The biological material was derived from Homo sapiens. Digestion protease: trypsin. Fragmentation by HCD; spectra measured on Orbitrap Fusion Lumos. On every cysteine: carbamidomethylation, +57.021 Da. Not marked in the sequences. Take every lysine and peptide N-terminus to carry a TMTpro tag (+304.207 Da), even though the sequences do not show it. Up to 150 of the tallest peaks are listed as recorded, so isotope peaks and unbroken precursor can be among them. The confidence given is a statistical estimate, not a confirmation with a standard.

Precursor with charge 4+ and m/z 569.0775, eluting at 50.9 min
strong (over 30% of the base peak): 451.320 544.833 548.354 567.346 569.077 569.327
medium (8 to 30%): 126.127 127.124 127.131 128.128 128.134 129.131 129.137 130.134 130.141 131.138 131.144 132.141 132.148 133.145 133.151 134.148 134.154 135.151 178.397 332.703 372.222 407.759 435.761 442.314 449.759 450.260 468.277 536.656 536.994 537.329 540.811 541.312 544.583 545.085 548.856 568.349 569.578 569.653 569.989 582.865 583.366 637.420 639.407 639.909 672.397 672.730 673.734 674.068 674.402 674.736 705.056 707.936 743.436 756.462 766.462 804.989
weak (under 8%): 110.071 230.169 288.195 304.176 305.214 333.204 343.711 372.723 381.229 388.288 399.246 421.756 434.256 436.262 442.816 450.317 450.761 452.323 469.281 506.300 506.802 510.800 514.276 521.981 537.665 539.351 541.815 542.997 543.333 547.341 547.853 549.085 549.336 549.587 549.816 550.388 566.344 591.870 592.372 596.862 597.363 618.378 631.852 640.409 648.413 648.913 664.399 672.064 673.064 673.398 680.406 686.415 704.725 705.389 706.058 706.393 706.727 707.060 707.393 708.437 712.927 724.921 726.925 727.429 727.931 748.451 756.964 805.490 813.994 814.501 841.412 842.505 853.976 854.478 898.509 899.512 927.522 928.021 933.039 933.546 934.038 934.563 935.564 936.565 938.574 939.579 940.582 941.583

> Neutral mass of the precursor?
Computed: 2272.281 Da. Method: (m/z − 1.00728) × 4.

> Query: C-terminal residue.
Lysine (K)

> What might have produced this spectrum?
YVPPHLS[+79.9663]PDKK
Reliability: confident, 99%

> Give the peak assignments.
imm(H) (110.071) | tag reporter (126.127) | tag reporter (127.124) | tag reporter (127.131) | tag reporter (128.128) | tag reporter (128.134) | tag reporter (129.131) | tag reporter (129.137) | tag reporter (130.134) | tag reporter (130.141) | tag reporter (131.138) | tag reporter (131.144) | tag reporter (132.141) | tag reporter (132.148) | tag reporter (133.145) | tag reporter (133.151) | tag reporter (134.148) | tag reporter (134.154) | tag reporter (135.151) | intact tag (305.214) | y2^2+ (442.314) | y2^2+ M+1 (442.816) | b5^2+ (449.759) | b5^2+ M+1 (450.260) | b5^2+ M+2 (450.761) | y1 (451.320) | y1 M+1 (452.323) | b1 (468.277) | b1 M+1 (469.281) | b6^2+ (506.300) | b6^2+ M+1 (506.802) | a2 (539.351) | b7-H3PO4^2+ (540.811) | b7-H3PO4^2+ M+1 (541.312) | b7-H3PO4^2+ M+2 (541.815) | p-H3PO4^4+ (544.583) | p-H3PO4^4+ M+1 (544.833) | p-H3PO4^4+ M+2 (545.085) | y4^2+ (548.354) | y4^2+ M+1 (548.856) | b2-H2O (549.336) | b2 (567.346) | b2 M+1 (568.349) | p^4+ (569.077) | p^4+ M+1 (569.327) | p^4+ M+2 (569.578) | y5-H3PO4^2+ (582.865) | y5-H3PO4^2+ M+1 (583.366) | y5^2+ (631.852) | y6-H3PO4^2+ (639.407) | y6-H3PO4^2+ M+1 (639.909) | y6-H3PO4^2+ M+2 (640.409) | b3 (664.399) | y7-H3PO4^2+ (707.936) | y7-H3PO4^2+ M+1 (708.437) | b4-H2O (743.436) | y8-H3PO4^2+ (756.462) | y8-H3PO4^2+ M+1 (756.964) | y9-H3PO4^2+ (804.989) | y9-H3PO4^2+ M+1 (805.490) | y9^2+ (853.976) | y9^2+ M+1 (854.478) | b5 (898.509) | b5 M+1 (899.512)

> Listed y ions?
y1, y2, y4, y5 and y9.

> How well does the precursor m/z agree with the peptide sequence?
That is an error of +0.3 ppm, since the calculated m/z is 569.0773.